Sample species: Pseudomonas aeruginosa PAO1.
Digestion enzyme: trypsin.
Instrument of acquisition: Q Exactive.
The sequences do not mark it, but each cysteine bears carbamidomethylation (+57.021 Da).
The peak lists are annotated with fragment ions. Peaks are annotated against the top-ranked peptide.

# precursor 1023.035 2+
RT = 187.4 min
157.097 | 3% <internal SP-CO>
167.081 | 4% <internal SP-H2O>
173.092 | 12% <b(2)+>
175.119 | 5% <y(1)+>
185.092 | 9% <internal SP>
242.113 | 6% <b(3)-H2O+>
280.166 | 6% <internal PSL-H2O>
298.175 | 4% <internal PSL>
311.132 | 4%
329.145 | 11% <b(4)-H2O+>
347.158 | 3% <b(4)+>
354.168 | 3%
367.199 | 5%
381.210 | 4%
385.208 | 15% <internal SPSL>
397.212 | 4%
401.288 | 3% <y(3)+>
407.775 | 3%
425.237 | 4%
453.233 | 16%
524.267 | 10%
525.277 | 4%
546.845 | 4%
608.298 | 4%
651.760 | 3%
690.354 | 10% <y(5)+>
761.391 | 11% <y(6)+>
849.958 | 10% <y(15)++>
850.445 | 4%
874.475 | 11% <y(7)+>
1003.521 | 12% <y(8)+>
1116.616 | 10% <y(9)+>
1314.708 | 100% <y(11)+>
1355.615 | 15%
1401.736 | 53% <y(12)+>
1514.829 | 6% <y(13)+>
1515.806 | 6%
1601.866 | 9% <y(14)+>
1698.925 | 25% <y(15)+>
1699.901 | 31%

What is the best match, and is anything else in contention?
TASSPSLSPTLELACELIR
Certainty: 99%